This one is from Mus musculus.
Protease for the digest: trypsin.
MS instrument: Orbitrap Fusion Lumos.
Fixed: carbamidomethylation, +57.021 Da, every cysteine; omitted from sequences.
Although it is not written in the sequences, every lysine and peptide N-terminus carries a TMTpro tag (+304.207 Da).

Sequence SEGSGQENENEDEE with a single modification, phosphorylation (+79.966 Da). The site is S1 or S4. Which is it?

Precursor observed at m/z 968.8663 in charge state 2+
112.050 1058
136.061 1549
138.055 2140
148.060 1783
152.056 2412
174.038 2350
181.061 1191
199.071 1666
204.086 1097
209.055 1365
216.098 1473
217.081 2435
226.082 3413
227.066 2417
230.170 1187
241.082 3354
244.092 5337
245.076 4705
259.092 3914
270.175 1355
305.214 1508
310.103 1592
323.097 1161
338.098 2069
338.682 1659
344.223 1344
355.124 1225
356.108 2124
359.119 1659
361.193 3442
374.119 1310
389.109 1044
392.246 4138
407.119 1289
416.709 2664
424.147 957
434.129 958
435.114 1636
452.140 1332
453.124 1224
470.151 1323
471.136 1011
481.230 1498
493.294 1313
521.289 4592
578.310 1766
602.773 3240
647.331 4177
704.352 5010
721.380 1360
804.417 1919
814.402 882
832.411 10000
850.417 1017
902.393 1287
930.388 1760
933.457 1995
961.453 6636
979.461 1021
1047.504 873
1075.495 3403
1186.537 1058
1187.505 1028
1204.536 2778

S4, not S1, is consistent with b1+ at 392.246, b2+ at 521.289 and b3+ at 578.310. The location is S4: SEGS(+79.97)GQENENEDEE.

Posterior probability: 0.99
Labelled peaks: y1+ = 148.060 | y2-H2O+ = 259.092 | whole tag = 305.214 | NED internal = 359.119 | y3-H2O+ = 374.119 | b1+ = 392.246 | a2+ = 493.294 | b2+ = 521.289 | b3+ = 578.310 | b4-H3PO4+ = 647.331 | b5-H3PO4+ = 704.352 | b6-H3PO4+ = 832.411 | a6+ = 902.393 | b6+ = 930.388 | b7-H3PO4+ = 961.453 | b8-H3PO4+ = 1075.495 | b9-H3PO4+ = 1204.536